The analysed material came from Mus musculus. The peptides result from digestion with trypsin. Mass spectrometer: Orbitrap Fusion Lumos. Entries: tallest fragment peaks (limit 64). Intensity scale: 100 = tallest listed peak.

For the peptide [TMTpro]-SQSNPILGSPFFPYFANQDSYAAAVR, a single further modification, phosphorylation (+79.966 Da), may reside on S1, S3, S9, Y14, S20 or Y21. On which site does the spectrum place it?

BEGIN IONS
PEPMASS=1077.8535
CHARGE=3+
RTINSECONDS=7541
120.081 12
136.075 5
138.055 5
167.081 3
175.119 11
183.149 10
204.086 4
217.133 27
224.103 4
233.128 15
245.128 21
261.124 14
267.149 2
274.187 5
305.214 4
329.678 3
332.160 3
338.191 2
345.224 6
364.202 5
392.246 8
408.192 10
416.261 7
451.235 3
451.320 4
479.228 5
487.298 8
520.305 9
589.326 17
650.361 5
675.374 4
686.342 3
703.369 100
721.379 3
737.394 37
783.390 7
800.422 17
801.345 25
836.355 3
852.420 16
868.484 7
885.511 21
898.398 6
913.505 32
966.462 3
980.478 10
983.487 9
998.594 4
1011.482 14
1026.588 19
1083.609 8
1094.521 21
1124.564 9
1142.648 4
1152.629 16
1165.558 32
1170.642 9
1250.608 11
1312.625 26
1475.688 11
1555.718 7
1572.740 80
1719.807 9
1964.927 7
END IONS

Putting the modification on S3 matches b1+ at 392.246 and b2+ at 520.305; putting it on S1 does not. The ion evidence from b4+ at 801.345, b6+ at 1011.482 and b7+ at 1124.564 matches a modified S3 and not a modification on S9. b4+ at 801.345, b6+ at 1011.482 and y14+ at 1572.740 can be matched with the modification on S3, but not with it on Y14. The peptide is [TMTpro]-SQS[Phospho]NPILGSPFFPYFANQDSYAAAVR; the site is S3.

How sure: confident, 99%
Peaks accounted for:
120.081: Imm-F
136.075: Imm-Y
175.119: y1+
217.133: int PF-CO
233.128: int PY-CO
245.128: int PF
261.124: int PY
274.187: y2+
305.214: tag ion
332.160: int SPF
345.224: y3+
392.246: b1+
408.192: int FPY
416.261: y4+
479.228: int SPFF
487.298: y5+
520.305: b2+
589.326: b3-H3PO4+
650.361: y6+
703.369: b4-H3PO4+
737.394: y7+
800.422: b5-H3PO4+
801.345: b4+
852.420: y8+
898.398: b5+
913.505: b6-H3PO4+
980.478: y9+
983.487: a6+
1011.482: b6+
1026.588: b7-H3PO4+
1083.609: b8-H3PO4+
1094.521: y10+
1124.564: b7+
1165.558: y11+
1170.642: b9-H3PO4+
1250.608: b9-H2O+
1312.625: y12+
1475.688: y13+
1555.718: y14-NH3+
1572.740: y14+
1719.807: y15+